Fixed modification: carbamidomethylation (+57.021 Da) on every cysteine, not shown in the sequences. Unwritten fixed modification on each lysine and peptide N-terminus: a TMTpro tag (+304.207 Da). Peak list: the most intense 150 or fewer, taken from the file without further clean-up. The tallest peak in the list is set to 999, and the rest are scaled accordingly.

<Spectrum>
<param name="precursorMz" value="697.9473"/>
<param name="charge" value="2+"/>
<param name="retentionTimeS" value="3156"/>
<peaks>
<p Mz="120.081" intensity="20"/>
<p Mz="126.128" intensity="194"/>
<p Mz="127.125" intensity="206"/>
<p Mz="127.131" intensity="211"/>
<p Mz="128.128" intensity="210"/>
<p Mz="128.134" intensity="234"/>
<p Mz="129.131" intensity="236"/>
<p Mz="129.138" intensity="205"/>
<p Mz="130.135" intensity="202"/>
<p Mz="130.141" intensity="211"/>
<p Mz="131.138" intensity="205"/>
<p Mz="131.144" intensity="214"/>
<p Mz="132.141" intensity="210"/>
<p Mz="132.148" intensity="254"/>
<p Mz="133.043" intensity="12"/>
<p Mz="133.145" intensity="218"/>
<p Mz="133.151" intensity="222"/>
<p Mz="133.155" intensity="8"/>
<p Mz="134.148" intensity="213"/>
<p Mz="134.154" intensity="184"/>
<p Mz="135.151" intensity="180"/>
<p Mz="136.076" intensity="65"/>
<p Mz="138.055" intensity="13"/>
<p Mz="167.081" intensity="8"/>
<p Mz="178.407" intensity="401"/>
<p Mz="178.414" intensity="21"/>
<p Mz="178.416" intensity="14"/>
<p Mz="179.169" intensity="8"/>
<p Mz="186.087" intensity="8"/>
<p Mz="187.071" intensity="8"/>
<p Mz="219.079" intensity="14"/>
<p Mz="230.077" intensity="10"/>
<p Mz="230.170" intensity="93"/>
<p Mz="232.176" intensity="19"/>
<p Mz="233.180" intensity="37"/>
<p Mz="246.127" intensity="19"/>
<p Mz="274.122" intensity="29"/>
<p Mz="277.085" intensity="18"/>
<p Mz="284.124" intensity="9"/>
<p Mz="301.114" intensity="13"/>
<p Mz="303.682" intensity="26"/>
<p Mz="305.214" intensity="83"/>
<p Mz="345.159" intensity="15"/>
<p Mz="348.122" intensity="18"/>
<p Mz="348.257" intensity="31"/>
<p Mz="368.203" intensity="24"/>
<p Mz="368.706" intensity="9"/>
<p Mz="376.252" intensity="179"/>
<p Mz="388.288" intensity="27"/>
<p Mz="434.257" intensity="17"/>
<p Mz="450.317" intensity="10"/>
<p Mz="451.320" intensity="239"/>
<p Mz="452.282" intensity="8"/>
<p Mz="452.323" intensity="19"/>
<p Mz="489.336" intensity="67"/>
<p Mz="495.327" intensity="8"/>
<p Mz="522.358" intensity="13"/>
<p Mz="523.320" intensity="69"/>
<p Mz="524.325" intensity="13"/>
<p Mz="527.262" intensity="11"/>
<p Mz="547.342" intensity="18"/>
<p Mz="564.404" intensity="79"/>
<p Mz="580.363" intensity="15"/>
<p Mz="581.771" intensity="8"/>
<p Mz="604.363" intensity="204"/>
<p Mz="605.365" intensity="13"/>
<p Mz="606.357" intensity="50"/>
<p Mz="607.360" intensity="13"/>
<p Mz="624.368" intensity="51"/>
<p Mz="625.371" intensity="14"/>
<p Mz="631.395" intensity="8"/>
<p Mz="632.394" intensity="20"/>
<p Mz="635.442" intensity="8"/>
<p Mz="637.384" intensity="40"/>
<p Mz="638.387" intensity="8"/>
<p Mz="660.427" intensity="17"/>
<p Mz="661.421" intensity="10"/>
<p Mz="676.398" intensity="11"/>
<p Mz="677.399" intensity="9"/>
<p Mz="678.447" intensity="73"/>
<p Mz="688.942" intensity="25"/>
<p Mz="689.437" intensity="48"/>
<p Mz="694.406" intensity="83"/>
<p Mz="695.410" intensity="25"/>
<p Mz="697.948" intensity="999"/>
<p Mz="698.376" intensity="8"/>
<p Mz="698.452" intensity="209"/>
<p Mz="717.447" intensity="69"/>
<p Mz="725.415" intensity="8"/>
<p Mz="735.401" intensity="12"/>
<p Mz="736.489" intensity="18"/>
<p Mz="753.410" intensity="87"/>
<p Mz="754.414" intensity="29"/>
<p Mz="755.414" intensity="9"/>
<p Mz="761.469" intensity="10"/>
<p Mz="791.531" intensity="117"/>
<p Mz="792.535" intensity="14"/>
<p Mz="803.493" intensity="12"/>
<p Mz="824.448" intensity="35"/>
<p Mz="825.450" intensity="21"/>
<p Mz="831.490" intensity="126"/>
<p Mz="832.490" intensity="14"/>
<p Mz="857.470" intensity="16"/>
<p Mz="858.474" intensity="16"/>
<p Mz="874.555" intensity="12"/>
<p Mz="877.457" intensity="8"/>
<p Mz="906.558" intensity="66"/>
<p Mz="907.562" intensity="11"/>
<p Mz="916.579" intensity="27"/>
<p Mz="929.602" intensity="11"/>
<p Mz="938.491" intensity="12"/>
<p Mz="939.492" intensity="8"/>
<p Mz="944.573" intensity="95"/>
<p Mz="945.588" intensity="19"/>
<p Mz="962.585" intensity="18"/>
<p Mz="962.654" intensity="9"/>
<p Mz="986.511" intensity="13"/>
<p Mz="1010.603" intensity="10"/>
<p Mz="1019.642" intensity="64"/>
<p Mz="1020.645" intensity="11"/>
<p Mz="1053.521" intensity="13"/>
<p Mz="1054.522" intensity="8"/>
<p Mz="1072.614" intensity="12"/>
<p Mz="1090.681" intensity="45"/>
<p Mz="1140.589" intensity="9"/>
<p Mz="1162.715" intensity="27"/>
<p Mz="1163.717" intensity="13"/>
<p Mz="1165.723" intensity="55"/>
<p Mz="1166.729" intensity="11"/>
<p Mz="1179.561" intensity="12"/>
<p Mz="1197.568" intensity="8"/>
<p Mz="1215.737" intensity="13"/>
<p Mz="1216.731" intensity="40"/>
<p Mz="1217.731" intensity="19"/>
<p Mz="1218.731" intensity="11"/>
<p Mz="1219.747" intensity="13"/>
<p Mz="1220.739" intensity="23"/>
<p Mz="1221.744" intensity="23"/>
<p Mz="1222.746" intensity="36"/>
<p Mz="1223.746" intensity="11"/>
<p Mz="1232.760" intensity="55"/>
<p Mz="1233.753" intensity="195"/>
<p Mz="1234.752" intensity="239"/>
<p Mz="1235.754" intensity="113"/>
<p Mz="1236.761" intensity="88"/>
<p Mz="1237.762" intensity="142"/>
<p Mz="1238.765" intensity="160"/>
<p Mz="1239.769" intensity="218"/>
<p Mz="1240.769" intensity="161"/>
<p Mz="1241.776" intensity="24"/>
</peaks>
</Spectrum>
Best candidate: ALDINIK - 0.55 / ALDLNLK - 0.40
Mass alone cannot separate the I and L versions.
Measured neutral mass: 1393.880 Da
Peak identities, assuming the first: reporter 126.128, reporter 127.125, reporter 127.131, reporter 128.128, reporter 128.134, reporter 129.131, reporter 129.138, reporter 130.135, reporter 130.141, reporter 131.138, reporter 131.144, reporter 132.141, reporter 132.148, reporter 133.145, reporter 133.151, reporter 133.155, reporter 134.148, reporter 134.154, reporter 135.151, intact tag 305.214, a1 348.257, b1 376.252, y1 451.320, y1 M+1 452.323, b2 489.336, y2 564.404, b3 604.363, b3 M+1 605.365, y3-NH3 661.421, y3 678.447, p-H2O^2 688.942, p-NH3^2 689.437, p^2 697.948, p^2 M+1 698.452, b4 717.447, y4 791.531, y4 M+1 792.535, a5 803.493, b5 831.490, b5 M+1 832.490, y5 906.558, y5 M+1 907.562, a6 916.579, b6 944.573, y6 1019.642, y6 M+1 1020.645

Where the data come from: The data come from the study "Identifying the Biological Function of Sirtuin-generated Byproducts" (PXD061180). Species sampled: Homo sapiens. The sample: strain: HCT116; material: cell lysate; extract: soluble fraction after 48-58 °C heat gradient; multiplexed treatments: water control, O-acetyl-ADP-ribose, ADP-ribose, nicotinamide, NAD, AMP (1 mM each). The sample was digested using trypsin. How were the spectra acquired? On Orbitrap Fusion Lumos, using HCD.